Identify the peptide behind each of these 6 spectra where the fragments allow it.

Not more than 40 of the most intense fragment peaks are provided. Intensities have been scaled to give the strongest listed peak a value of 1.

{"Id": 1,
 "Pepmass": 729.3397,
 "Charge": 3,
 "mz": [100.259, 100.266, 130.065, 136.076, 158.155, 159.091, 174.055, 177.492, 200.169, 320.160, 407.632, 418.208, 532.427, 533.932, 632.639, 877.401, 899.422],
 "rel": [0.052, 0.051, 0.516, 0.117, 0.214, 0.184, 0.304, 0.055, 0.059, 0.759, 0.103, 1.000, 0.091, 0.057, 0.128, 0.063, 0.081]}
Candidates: no reliable match

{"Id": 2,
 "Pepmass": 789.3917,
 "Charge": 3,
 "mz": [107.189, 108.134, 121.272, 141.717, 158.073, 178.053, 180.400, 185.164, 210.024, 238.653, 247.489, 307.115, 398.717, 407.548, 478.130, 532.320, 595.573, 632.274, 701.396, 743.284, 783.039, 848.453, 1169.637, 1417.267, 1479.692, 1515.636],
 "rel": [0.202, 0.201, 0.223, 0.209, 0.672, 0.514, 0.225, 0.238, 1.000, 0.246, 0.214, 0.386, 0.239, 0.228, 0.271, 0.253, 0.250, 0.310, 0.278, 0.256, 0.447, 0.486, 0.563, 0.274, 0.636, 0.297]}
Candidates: not identified

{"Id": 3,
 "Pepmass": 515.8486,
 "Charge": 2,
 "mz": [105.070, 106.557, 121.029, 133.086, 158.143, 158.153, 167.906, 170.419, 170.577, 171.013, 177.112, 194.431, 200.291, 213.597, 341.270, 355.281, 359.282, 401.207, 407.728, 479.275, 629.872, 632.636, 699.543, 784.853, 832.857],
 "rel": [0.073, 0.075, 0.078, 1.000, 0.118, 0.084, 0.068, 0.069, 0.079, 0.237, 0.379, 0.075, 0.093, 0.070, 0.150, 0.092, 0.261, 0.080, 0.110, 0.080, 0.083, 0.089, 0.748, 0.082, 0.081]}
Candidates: unidentified

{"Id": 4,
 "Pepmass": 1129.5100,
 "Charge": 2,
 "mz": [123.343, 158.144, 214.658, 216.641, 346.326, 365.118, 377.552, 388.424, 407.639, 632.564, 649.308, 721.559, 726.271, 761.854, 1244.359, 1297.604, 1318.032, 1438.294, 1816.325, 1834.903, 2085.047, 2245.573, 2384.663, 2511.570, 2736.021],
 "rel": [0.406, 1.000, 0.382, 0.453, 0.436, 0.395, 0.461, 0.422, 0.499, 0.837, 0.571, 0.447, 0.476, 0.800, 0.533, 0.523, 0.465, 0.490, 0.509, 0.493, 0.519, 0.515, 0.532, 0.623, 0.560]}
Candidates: unassigned

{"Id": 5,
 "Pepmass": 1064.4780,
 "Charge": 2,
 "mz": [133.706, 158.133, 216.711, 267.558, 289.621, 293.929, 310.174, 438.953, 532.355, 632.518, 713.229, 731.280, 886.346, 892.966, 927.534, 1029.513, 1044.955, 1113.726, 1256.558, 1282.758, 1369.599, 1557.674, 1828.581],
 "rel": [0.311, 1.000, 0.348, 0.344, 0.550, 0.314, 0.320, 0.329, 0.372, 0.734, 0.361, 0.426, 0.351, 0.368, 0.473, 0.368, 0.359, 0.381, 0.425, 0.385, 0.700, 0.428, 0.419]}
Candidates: no peptide assigned

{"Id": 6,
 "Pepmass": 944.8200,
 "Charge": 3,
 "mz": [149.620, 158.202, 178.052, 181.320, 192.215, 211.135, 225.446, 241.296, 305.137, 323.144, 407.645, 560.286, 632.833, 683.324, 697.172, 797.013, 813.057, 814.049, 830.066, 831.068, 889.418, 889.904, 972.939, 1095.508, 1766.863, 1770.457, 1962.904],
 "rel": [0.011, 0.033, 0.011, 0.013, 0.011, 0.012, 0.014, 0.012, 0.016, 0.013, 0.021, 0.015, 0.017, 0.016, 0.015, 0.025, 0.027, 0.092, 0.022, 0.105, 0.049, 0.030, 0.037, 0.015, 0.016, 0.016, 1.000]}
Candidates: unidentified

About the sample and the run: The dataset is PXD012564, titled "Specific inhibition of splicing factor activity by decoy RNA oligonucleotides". The sample was taken from Homo sapiens. Protein cleavage by trypsin. Tandem mass spectra were obtained on Q Exactive. Note that fragments of known charge are reported as if singly charged.